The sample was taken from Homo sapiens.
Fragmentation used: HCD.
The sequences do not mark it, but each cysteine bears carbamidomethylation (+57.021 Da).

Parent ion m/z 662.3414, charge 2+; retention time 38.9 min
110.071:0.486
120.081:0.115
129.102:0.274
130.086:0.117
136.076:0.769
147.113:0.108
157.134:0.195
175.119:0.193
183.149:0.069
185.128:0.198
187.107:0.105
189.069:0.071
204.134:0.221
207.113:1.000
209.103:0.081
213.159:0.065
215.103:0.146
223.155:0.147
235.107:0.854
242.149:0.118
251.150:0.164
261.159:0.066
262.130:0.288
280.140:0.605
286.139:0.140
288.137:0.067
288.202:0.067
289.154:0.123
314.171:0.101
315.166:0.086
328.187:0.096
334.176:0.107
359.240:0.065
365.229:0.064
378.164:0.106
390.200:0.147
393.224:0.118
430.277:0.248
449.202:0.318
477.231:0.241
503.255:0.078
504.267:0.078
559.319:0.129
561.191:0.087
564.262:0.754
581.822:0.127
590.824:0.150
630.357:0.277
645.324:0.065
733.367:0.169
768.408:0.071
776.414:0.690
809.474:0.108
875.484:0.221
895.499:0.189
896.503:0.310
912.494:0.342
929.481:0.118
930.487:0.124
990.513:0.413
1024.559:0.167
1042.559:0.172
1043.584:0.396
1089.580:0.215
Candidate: YAVDVLVSSGEGK
Est. probability: 0.99
Could also be: none
Mods: none
Chemical formula: C58H94N14O21
Explained intensity: 52%
Protein: Proliferation-associated protein 2G4 (PA2G4, Q9UQ80)
Position in protein: 224-236
Measured neutral mass: 1322.668 Da
Ions assigned: a2 = 207.113, b2 = 235.107, imm. Y = 136.076, y6 = 564.262, y8 = 776.414, y10 = 990.513, b4 = 449.202, y1-H2O = 129.102, y5 = 477.231, y9 = 875.484, y2 = 204.134, y11 = 1089.580, y4 = 390.200, internal VD = 215.103, internal AVD = 286.139, y1-NH3 = 130.086, y1 = 147.113, b3 = 334.176, y2-NH3 = 187.107, internal VDV = 314.171, internal DVL = 328.187, y3-H2O = 315.166, y7-H2O = 645.324, internal VL = 213.159